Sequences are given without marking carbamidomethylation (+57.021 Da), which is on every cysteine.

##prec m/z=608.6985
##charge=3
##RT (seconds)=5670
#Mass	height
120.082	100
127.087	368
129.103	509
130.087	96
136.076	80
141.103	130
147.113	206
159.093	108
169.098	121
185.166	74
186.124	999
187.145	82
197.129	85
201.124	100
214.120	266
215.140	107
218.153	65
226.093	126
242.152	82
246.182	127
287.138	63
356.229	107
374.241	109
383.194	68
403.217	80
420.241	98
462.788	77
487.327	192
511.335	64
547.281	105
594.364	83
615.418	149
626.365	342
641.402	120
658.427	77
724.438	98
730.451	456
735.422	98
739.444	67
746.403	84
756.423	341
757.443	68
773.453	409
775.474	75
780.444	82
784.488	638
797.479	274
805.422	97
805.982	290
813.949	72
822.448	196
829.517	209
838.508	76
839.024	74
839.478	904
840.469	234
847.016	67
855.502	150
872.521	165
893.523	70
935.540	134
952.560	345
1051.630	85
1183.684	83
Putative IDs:
  NVLRLQDLVDK[Carbamyl]LQVK [90%]
Modifications: carbamylation on K11 | Formula: C80H142N24O24 | Calculated monoisotopic mass: 1823.0629 Da | Error: +5.9 ppm | Matched intensity: 55% | Bonds covered: 9 of 14 | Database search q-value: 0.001 | Neutral mass: 1823.074 Da | Residues the ladder does not order: N1-V2, L3-D7
Fragment ions: y1-18 at 129.103; y1-17 at 130.087; y1 at 147.113; a2 at 186.124; b2 at 214.120; LQ internal at 242.152; y2 at 246.182; DK[Carbamyl] internal at 287.138; y3-18 at 356.229; y3 at 374.241; b7^2 at 420.241; y4 at 487.327; LRLQ internal at 511.335; y5-17 at 641.402; y5 at 658.427; y6-17 at 756.423; y6 at 773.453; y13-17^2 at 797.479; y13^2 at 805.982; b7-17 at 822.448; b7 at 839.478; y14-17^2 at 847.016; y7 at 872.521; b8-17 at 935.540; b8 at 952.560; b9 at 1051.630

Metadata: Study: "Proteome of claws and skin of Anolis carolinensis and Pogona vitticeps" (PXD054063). Species listed for the study: Anolis carolinensis and Pogona vitticeps. The study tests whether genes linked to claws (hair keratin homologs and epidermal differentiation complex genes EDYM1 and EDCCs) are expressed as proteins in lizard claws. Claws or claw-bearing toes and skin of the green anole and bearded dragon were compared by shotgun proteomics. The digesting enzyme was trypsin. The instrument in this experiment was Orbitrap Exploris 480; ions were fragmented by HCD.